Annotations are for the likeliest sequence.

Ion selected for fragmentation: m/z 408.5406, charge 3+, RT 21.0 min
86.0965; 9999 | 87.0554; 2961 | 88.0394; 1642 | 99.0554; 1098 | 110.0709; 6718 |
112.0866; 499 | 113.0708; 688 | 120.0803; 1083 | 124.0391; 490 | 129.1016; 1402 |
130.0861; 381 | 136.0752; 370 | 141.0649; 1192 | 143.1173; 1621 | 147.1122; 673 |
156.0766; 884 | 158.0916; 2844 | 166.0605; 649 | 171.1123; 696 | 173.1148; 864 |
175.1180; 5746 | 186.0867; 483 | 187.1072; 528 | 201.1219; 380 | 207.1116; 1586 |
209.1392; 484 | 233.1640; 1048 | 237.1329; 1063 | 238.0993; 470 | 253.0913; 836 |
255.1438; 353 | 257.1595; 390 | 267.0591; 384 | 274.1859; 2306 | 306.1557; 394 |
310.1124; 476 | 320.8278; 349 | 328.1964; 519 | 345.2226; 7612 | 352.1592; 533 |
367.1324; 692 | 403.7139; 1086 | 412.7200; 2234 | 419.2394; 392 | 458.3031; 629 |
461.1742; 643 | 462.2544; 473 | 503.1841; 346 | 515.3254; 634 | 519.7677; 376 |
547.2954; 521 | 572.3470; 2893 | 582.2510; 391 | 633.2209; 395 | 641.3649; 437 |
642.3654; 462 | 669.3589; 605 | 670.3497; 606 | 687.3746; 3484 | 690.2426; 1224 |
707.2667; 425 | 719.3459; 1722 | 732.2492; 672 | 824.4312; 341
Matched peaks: Imm-L/I 86.10; a1 87.06; Imm-D 88.04; Imm-H 110.07; Imm-R-NH3 112.09; internal GI-CO 143.12; a2 158.09; internal GI 171.11; y3^2+ 173.11; y1 175.12; b2 186.09; internal VH-CO 209.14; internal VH 237.13; internal HN[Deamidated] 253.09; y2-NH3 257.16; y2 274.19; internal HN[Deamidated]G 310.11; y3-NH3 328.20; y3 345.22; internal DVH 352.16; internal HN[Deamidated]GG 367.13; y8^2+ 412.72; y4 458.30; y9^2+ 462.25; y5 515.33; y10^2+ 519.77; y6 572.35; y7-NH3 670.35; y7 687.37; y8 824.43
Putative peptide: NADVHN[Deamidated]GGIAVR (0.99)
Monoisotopic mass: 1222.6054 Da
Precursor mass error: -4.5 ppm
Intensity explained: 72%
Cleavages seen: 10 of 11
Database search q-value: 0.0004
Source protein: DNA-directed RNA polymerase subunit beta' (rpoC, A0A0K2G9J9)
Residues: 950-961
Observed mass: 1222.600 Da
Order not fixed by the main ion series: N1-A2

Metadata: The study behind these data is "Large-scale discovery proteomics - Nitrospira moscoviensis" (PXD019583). Species of origin: Nitrospira moscoviensis. Recorded for this sample: run type: fraction series; strain: M-1; genome: NZ_CP011801.1; material: cells; medium: NOB mineral salts medium with nitrite; setting: membrane bioreactor, steady state; extract: soluble protein fraction, high pH reversed-phase fractionated; fraction: high pH fraction 2. The proteins had been digested by trypsin. MS instrument: Q Exactive.